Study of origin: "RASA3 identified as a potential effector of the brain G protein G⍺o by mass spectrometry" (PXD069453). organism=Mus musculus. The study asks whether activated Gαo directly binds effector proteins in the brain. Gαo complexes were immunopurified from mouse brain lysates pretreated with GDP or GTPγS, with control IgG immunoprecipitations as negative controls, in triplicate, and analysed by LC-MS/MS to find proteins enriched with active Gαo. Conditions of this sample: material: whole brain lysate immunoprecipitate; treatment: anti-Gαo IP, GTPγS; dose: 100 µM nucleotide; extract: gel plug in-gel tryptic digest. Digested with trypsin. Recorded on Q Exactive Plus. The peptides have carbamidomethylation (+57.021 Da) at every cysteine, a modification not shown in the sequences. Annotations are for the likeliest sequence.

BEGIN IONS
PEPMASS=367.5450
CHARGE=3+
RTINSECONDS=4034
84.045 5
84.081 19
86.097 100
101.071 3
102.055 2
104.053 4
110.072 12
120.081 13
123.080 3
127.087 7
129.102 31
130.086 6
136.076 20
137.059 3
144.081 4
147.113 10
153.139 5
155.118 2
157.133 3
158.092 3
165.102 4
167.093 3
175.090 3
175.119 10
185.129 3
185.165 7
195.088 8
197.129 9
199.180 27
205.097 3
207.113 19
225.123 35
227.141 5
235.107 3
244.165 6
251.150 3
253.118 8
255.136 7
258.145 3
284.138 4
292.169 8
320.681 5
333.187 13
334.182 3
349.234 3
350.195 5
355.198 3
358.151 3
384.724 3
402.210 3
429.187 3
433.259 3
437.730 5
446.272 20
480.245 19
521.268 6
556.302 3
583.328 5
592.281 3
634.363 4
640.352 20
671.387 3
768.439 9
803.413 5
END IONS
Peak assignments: y1 (175.12), y3 (333.19), y4 (446.27), y5 (583.33), y5^2 (292.17), y6 (640.35), y6^2 (320.68), y7 (803.41), y7^2 (402.21), y8^2 (437.73), b7 (768.44), b7^2 (384.72), y1-NH3 (158.09), a2 (199.18), int IA-CO (157.13), int GH-CO (167.09), int IA (185.13), int GH (195.09), int AY-CO (207.11), int AY (235.11), int HL (251.15), int YGH (358.15), int AYGH (429.19), L/I immonium (86.10), H immonium (110.07), Y immonium (136.08)
Rank 1: LIAYGHLTGR
P(correct): 99%
Other possibilities: none
PTMs: none
Precursor error: -0.6 ppm
Share of listed intensity explained: 54%
Bonds covered: 7 of 9
Source protein: Brefeldin A-inhibited guanine nucleotide-exchange protein 1 (Arfgef1, G3X9K3)
Residues: 106-115
Measured neutral mass: 1099.613 Da
Order taken from the database: T8-G9